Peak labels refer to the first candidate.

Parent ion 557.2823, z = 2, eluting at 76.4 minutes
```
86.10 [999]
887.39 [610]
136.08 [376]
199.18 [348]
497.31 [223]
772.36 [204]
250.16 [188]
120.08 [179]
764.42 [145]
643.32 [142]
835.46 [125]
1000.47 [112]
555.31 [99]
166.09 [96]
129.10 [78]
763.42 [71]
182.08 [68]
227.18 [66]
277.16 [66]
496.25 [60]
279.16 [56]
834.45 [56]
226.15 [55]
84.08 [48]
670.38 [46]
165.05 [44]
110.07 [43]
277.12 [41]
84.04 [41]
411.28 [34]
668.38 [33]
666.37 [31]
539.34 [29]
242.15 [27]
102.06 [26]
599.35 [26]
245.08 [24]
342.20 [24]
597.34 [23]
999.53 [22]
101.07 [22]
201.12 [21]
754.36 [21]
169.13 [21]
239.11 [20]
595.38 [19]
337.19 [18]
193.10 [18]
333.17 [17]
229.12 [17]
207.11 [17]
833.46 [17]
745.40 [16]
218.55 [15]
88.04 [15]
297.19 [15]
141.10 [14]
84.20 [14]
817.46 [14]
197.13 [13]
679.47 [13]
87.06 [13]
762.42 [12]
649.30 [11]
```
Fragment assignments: 182.08 = y1, 239.11 = y2, 496.25 = y4, 643.32 = y5, 772.36 = y6, 887.39 = y7, 1000.47 = y8, 227.18 = b2, 342.20 = b3, 754.36 = y6-H2O, 199.18 = a2, 201.12 = int(LD-CO), 229.12 = int(LD), 245.08 = int(DE), 277.12 = int(EF), 84.04 = imm E-H2O, 86.10 = imm L/I, 88.04 = imm D, 102.06 = imm E, 120.08 = imm F, 136.08 = imm Y
Putative peptide: LLDEFTRGY
Confidence in the match: 99%
Mods: none
Theoretical neutral mass: 1112.5502 Da
Precursor error: -0.2 ppm
Matched intensity: 63%
Organism: Homo sapiens
Precursor neutral mass: 1112.550 Da

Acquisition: The sample under study is from Homo sapiens. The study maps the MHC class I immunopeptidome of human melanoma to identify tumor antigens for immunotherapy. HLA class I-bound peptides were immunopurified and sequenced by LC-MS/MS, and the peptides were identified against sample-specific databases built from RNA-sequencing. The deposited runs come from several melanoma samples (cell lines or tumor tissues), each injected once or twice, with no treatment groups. The sample: extract: MHC class I immunoprecipitated peptides. No protease digestion was performed before the peptides were measured. Spectra from orbitrap.